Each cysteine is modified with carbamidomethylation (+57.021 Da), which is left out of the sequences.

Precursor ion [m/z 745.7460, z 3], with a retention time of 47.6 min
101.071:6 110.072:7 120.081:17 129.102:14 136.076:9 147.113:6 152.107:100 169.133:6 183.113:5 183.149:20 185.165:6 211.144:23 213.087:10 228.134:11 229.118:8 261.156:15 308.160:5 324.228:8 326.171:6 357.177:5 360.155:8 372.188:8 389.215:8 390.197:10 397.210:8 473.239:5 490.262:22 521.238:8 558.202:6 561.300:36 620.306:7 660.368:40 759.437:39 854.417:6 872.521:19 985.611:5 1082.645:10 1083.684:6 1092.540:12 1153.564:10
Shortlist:
* GAVETAEK(cr)LDAPLIVVATQGGK, very strong
Elemental formula: C99H167N25O33 | Calculated mass: 2234.2158 Da | Mass error: +0.2 ppm | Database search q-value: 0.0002 | Source protein: Pyruvate kinase I (pykF, P0AD62) | Protein positions: 361-382 | Measured neutral mass: 2234.216 Da | Stretches of unproven order: G1-V3, T5-A11
Identified fragments: y1 = 147.113, y3 = 261.156, y4 = 389.215, y5 = 490.262, y6 = 561.300, y7 = 660.368, y8 = 759.437, y9 = 872.521, y10 = 985.611, b3 = 228.134, b4 = 357.177, b11 = 1153.564, y1-H2O = 129.102, y4-NH3 = 372.188, y5-NH3 = 473.239, a2 = 101.071, internal PL-CO = 183.149, internal PL = 211.144, internal VE = 229.118, internal EK(cr)-H2O = 308.160, internal PLI = 324.228, internal EK(cr) = 326.171, internal AEK(cr) = 397.210

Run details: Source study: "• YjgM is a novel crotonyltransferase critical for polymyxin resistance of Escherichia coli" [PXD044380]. Sampled organism(s): Escherichia coli. Sample details: material: whole-cell protein; genotype: wild type; extract: crotonyl-lysine peptide enrichment. Cleaved with trypsin. Acquired on Q Exactive with HCD.